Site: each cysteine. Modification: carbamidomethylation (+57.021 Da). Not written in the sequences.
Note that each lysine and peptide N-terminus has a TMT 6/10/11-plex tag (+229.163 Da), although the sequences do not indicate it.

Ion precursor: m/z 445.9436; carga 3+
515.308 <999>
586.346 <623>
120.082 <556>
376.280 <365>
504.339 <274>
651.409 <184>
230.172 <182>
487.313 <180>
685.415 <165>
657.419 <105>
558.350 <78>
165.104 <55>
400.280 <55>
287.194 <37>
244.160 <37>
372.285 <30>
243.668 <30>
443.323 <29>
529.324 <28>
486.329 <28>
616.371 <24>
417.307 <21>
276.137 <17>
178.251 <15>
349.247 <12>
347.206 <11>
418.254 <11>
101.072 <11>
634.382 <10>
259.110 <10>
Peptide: GLDAVFQK, 99%
Molecular formula: C56[13C]8H104N12[15N]2O16
Monoisotopic mass: 1334.7964 Da
Error: +9.4 ppm
Explained intensity: 94%
Cleavages seen: 7 of 7
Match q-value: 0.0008
Organism: Desulfitobacterium hafniense
Order not shown by the fragments: none
Ion assignments: [(376.280, "y1"), (504.339, "y2"), (651.409, "y3"), (287.194, "b1"), (400.280, "b2"), (515.308, "b3"), (586.346, "b4"), (685.415, "b5"), (486.329, "y2-18"), (244.160, "y2-17^2"), (634.382, "y3-17"), (372.285, "a2"), (487.313, "a3"), (558.350, "a4"), (657.419, "a5"), (276.137, "internal-FQ"), (101.072, "imm(Q)"), (120.082, "imm(F)"), (230.172, "whole tag")]

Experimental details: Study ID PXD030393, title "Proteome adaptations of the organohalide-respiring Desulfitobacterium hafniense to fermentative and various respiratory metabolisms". The biological material was derived from Desulfitobacterium hafniense DCB-2. Conditions of this sample: strain: DCB-2; material: cells; extract: OFF-Gel peptide fraction; fraction: 06. Digestion was done with trypsin. Acquisition: HCD on Orbitrap Fusion Lumos.